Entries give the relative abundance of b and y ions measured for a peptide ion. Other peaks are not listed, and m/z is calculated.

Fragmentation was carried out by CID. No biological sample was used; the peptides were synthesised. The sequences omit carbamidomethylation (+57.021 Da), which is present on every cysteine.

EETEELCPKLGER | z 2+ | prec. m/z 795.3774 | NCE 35
```
699.4148, 1000 y6+
859.4454, 768 y7+
731.3094, 707 b6+
666.3348, 436 y11++
972.5295, 396 y8+
1101.5721, 219 y9+
361.1830, 158 y3+
474.2671, 145 y4+
360.1401, 100 b3+
551.2897, 93 y9++
891.3400, 91 b7+
1230.6147, 83 y10+
1415.6359, 81 b12+
1229.5718, 78 b10+
602.3621, 65 y5+
730.8561, 64 y12++
618.2253, 46 b5+
486.7684, 44 y8++
615.2896, 42 b10++
615.8110, 42 y10++
1331.6624, 40 y11+
259.0925, 34 b2+
489.1827, 26 b4+
430.2263, 19 y7++
708.3216, 17 b12++
304.1616, 16 y2+
1116.4878, 10 b9+
988.3928, 9 b8+
350.2110, 8 y6++
1286.5933, 7 b11+
643.8003, 6 b11++
1460.7050, 3 y12+
```

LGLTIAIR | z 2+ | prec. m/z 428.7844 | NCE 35
```
573.3719, 1000 y5+
472.3242, 685 y4+
359.2401, 620 y3+
686.4559, 349 y6+
343.7316, 310 y6++
385.2445, 300 b4+
284.1969, 262 b3+
743.4774, 260 y7+
498.3286, 256 b5+
288.2030, 177 y2+
171.1128, 126 b2+
569.3657, 111 b6+
175.1190, 87 y1+
682.4498, 70 b7+
236.6657, 11 y4++
372.2423, 10 y7++
287.1896, 10 y5++
```

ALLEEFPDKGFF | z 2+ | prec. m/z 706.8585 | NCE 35
```
1247.6306, 1000 b11+
624.3190, 981 b11++
857.4192, 851 y7+
1100.5623, 530 b10+
556.2977, 449 b5+
986.4618, 412 y8+
614.7979, 332 y10++
1115.5044, 303 y9+
498.2711, 163 y4+
427.2551, 157 b4+
1043.5408, 137 b9+
1228.5885, 114 y10+
550.7848, 112 b10++
313.1547, 111 y2+
298.2125, 108 b3+
613.2980, 91 y5+
710.3508, 45 y6+
800.4189, 41 b7+
370.1761, 39 y3+
915.4458, 36 b8+
558.2559, 35 y9++
671.3399, 28 y11++
522.2740, 17 b9++
355.6790, 10 y6++
429.2133, 7 y7++
```

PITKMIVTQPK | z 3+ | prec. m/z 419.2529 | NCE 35
```
523.3074, 1000 y9++
572.3402, 714 y5+
473.2718, 552 y4+
579.8494, 387 y10++
571.3272, 221 b5+
685.4243, 181 y6+
555.3230, 172 b10++
342.7093, 166 b6++
392.2435, 164 b7++
286.1673, 160 b5++
343.2158, 154 y6++
244.1656, 145 y2+
211.1441, 141 b2+
816.4648, 128 y7+
440.2867, 109 b4+
312.1918, 90 b3+
408.7360, 71 y7++
684.4113, 56 b6+
472.7835, 45 y8++
147.1128, 40 y1+
372.2242, 37 y3+
237.1396, 21 y4++
783.4797, 14 b7+
1012.5859, 13 b9+
220.6470, 11 b4++
884.5274, 6 b8+
944.5598, 4 y8+
```

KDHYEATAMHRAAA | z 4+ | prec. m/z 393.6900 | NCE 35
```
481.8860, 1000 y13+++
450.2294, 947 y9++
364.1870, 664 y7++
514.7507, 532 y10++
381.1881, 443 b3+
525.2892, 368 y5+
328.6685, 366 y6++
388.2303, 317 y4+
414.7109, 312 y8++
263.1483, 277 y5++
596.2824, 263 y11++
372.6692, 244 b6++
443.5437, 200 y12+++
458.7116, 199 b8++
337.1506, 166 b5++
397.8574, 120 y11+++
272.6294, 106 b4++
349.8236, 94 b9+++
447.5437, 88 b11+++
471.2227, 78 b12+++
656.3297, 66 y6+
423.1931, 64 b7++
300.4887, 53 y9+++
276.8097, 52 y8+++
343.5029, 46 y10+++
306.1435, 37 b8+++
544.2514, 34 b4+
727.3668, 33 y7+
244.1292, 32 b2+
225.1029, 31 b5+++
899.4516, 31 y9+
161.0921, 29 y2+
524.2318, 26 b9++
191.0977, 24 b3++
232.1292, 16 y3+
673.2940, 14 b5+
243.1271, 13 y7+++
395.5099, 11 b10+++
828.4145, 8 y8+
845.3788, 5 b7+
744.3311, 2 b6+
916.4159, 1 b8+
```

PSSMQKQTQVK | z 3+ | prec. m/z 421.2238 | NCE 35
```
582.8057, 1000 y10++
539.2897, 537 y9++
403.1646, 277 b4+
603.3461, 260 y5+
475.2875, 216 y4+
531.2231, 183 b5+
659.3181, 157 b6+
366.2242, 112 y6++
495.7737, 90 y8++
185.0921, 77 b2+
147.1128, 61 y1+
246.1812, 60 y2+
731.4410, 43 y6+
302.1767, 42 y5++
394.1920, 41 b7++
444.7158, 39 b8++
430.2534, 37 y7++
330.1627, 31 b6++
272.1241, 31 b3+
888.4244, 9 b8+
238.1474, 7 y4++
859.4996, 3 y7+
787.3767, 3 b7+
```

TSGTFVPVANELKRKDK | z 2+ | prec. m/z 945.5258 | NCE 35
```
1297.7587, 1000 y11+
872.4730, 432 b16++
814.9596, 163 b15++
649.3830, 116 y11++
851.4860, 95 y15++
1101.6375, 85 y9+
1396.8270, 73 y12+
787.5148, 66 y6+
593.2930, 64 b6+
1030.6003, 53 y8+
916.5574, 47 y7+
546.3358, 47 y4+
772.4514, 36 y13++
822.9752, 33 y14++
698.9172, 31 y12++
1500.8169, 28 b14+
1200.7059, 27 y10+
494.2245, 27 b5+
690.3457, 26 b7+
895.0020, 26 y16++
674.4308, 21 y5+
1103.5367, 18 b11+
1543.8955, 18 y13+
789.4141, 15 b8+
1344.7158, 13 b13+
347.1561, 13 b4+
390.2347, 11 y3+
860.4512, 10 b9+
1628.9119, 10 b15+
1216.6208, 10 b12+
974.4942, 7 b10+
1743.9388, 5 b16+
600.8566, 3 y10++
551.3224, 2 y9++
1701.9646, 2 y15+
515.8038, 1 y8++
1644.9431, 1 y14+
```

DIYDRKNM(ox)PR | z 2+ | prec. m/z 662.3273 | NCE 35
```
604.8138, 1000 y9++
409.2267, 616 y6++
533.2501, 66 y4+
272.1717, 49 y2+
548.2719, 48 y8++
791.4046, 40 b6+
1052.4829, 29 b8+
419.2071, 26 y3+
575.2715, 18 b9++
229.1183, 17 b2+
466.7402, 12 y7++
392.1816, 11 b3+
905.4476, 7 b7+
```

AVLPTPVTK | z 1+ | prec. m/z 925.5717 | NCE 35
```
642.3821, 1000 y6+
444.2816, 631 y4+
755.4662, 293 y7+
678.4185, 78 b7+
779.4662, 56 b8+
579.3501, 36 b6+
545.3293, 35 y5+
482.2973, 19 b5+
854.5346, 16 y8+
381.2496, 12 b4+
347.2289, 10 y3+
284.1969, 6 b3+
```

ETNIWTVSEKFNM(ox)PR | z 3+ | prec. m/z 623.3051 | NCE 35
```
705.8453, 1000 y11++
612.8057, 233 y10++
512.7477, 70 y8++
819.4089, 70 y13++
762.3874, 46 y12++
562.2819, 28 y9++
808.4134, 25 y6+
594.7984, 17 b10++
458.2245, 11 b4+
404.7104, 9 y6++
533.2501, 9 y4+
680.3185, 8 y5+
469.2317, 8 y7++
345.1405, 5 b3+
272.1717, 4 y2+
231.0975, 3 b2+
745.3515, 3 b6+
644.3038, 3 b5+
844.4199, 3 b7+
419.2071, 3 y3+
725.3541, 3 b12++
1060.4945, 3 b9+
869.9327, 2 y14++
267.1287, 2 y4++
1024.4880, 1 y8+
931.4520, 1 b8+
340.6629, 1 y5++
847.3981, 1 b14++
668.3326, 1 b11++
937.4560, 1 y7+
175.1190, 1 y1+
210.1072, 1 y3++
1123.5564, 1 y9+
```

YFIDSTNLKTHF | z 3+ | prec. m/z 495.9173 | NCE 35
```
588.3064, 1000 y10++
531.7643, 190 y9++
311.1390, 179 b2+
474.2509, 157 y8++
661.8406, 134 y11++
532.2878, 89 y4+
660.8328, 78 b11++
166.0863, 35 y1+
404.1928, 33 y3+
424.2231, 30 b3+
539.2500, 20 b4+
592.3033, 10 b10++
380.2110, 10 y6++
645.3719, 9 y5+
626.2820, 6 b5+
303.1452, 5 y2+
323.1896, 5 y5++
860.4625, 4 y7+
727.3297, 3 b6+
759.4148, 2 y6+
1062.5215, 1 y9+
947.4945, 1 y8+
1082.5516, 1 b9+
1183.5994, 1 b10+
954.4567, 1 b8+
```

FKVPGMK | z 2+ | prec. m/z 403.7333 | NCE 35
```
531.2960, 1000 y5+
432.2275, 509 y4+
276.1707, 354 b2+
375.2391, 238 b3+
330.1991, 116 y6++
660.3538, 85 b6+
659.3909, 79 y6+
335.1747, 28 y3+
147.1128, 27 y1+
278.1533, 15 y2+
529.3133, 10 b5+
472.2918, 5 b4+
216.6174, 1 y4++
```